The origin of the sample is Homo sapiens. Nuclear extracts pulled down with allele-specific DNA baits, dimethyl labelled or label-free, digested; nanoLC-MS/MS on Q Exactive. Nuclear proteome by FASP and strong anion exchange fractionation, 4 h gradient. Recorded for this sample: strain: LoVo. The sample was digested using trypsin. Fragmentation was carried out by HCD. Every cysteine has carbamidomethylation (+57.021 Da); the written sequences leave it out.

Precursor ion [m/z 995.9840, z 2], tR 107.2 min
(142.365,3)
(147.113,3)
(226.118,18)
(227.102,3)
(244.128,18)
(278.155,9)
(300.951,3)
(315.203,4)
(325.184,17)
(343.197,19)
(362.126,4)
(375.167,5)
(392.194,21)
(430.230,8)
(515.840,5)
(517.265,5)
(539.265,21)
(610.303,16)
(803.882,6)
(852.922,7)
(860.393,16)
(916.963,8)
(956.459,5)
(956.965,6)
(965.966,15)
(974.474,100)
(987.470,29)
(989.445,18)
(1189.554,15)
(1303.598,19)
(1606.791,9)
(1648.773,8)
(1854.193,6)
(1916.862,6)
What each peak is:
147.113	y(1) +K
278.155	y(2) +M
392.194	y(3) +N
539.265	y(4) +F
610.303	y(5) +A
860.393	y(7) +SY
989.445	y(8) +E
1189.554	y(10) +SL
1303.598	y(11) +N
1648.773	y(14) +SSK(carb)
244.128	b(2) +DK
343.197	b(3) +V
430.230	b(4) +S
517.265	b(5) +S
375.167	y(3)-NH3
226.118	b(2)-H2O
227.102	b(2)-NH3
325.184	b(3)-H2O
315.203	a(3)
987.470	p-NH3^2
Putative peptide: DKVSSK(carb)NSLESYAFNMK 99%
Theoretical neutral mass: 1989.9466 Da; Error: +3.4 ppm; Share of listed intensity explained: 60%; Bonds covered: 13 of 16; Protein: Heat shock cognate 71 kDa protein (HSPA8, P11142); Position in protein: 534-550; Protein's organism: Homo sapiens; Order not shown by the fragments: D1-K2, S8-L9, S11-Y12